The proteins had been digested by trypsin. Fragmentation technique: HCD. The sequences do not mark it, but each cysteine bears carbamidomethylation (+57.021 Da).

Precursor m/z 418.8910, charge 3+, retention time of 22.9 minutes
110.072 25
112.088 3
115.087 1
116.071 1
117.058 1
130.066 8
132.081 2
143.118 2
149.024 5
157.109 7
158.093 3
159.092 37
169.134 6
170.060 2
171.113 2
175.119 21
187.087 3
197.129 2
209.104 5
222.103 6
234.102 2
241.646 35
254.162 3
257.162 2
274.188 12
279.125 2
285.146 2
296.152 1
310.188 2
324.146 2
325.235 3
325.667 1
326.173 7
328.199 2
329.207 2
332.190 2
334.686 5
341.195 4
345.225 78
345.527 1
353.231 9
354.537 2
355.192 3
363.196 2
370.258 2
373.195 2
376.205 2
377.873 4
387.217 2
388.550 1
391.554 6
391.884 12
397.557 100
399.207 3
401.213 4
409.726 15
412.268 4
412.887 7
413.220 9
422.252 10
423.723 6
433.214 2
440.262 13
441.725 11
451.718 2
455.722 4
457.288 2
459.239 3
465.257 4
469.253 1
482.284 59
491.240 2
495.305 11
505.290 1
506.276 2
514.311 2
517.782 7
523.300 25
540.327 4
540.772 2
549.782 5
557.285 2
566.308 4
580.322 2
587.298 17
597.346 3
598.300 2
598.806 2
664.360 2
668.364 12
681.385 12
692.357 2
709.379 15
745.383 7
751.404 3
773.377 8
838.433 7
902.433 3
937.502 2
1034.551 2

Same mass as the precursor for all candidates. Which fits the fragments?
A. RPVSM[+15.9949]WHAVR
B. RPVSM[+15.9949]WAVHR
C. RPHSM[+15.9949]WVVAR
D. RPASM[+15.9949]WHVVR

Result: A, RPVSM[+15.9949]WHAVR. Looking at matched b and y ions, we get 18 for A, 14 for B, 6 for C and 6 for D.

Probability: 0.99
Fragment ions: 175.119 y1+ +R, 274.188 y2+ +V, 345.225 y3+ +A, 482.284 y4+ +H, 241.646 y4++, 668.364 y5+ +W, 334.686 y5++, 902.433 y7+ +SM[+15.9949], 451.718 y7++, 549.782 y9++ +PV, 254.162 b2+ +RP, 353.231 b3+ +V, 440.262 b4+ +S, 587.298 b5+ +M[+15.9949], 773.377 b6+ +W, 455.722 b7++ +H, 491.240 b8++ +A, 540.772 b9++ +V, 157.109 y1-H2O+, 158.093 y1-NH3+, 257.162 y2-NH3+, 328.199 y3-NH3+, 465.257 y4-NH3+, 326.173 y5-NH3++, 751.404 y6-CH4SO+, 838.433 y7-CH4SO+, 937.502 y8-CH4SO+, 1034.551 y9-CH4SO+, 517.782 y9-CH4SO++, 422.252 b4-H2O+, 523.300 b5-CH4SO+, 285.146 b5-H2O++, 709.379 b6-CH4SO+, 325.235 a3+, 412.268 a4+, 745.383 a6+, 397.557 p-CH4SO+++, 412.887 p-H2O+++, 143.118 AV-CO internal, 169.134 PV-CO internal, 171.113 AV internal, 197.129 PV internal, 209.104 HA internal, 296.152 WH-CO internal, 324.146 WH internal, 110.072 imm. H, 112.088 imm. R-NH3, 159.092 imm. W, 413.220 p-H2O+++ M+1